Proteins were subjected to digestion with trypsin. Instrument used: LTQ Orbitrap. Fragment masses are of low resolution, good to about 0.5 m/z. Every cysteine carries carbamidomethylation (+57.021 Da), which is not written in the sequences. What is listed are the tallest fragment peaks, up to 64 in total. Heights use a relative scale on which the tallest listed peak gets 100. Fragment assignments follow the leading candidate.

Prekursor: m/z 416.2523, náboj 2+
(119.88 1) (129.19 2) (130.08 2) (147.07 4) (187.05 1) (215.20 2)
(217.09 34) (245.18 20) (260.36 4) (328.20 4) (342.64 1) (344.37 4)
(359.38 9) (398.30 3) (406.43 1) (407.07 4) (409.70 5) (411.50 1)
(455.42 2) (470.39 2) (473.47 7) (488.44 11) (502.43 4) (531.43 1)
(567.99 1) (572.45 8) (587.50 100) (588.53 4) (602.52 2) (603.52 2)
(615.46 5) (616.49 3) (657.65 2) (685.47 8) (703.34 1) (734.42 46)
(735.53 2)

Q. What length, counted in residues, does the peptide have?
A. The peptide has 7 residues.

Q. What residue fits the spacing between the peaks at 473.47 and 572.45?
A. Gap 98.98: valine (V), residue mass 99.07.

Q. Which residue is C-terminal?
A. The residue is lysine (K).

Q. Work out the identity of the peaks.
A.
130.08 → y1-17
147.07 → y1
217.09 → a2
245.18 → b2
260.36 → y2
344.37 → b3
359.38 → y3
455.42 → b4-18
473.47 → b4
488.44 → y4
572.45 → b5
587.50 → y5
588.53 → y5+i
685.47 → b6
734.42 → y6
735.53 → y6+i

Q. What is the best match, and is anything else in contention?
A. {"PFVEVLK": "99%"}

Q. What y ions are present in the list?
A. y1, y2, y3, y4, y5 and y6.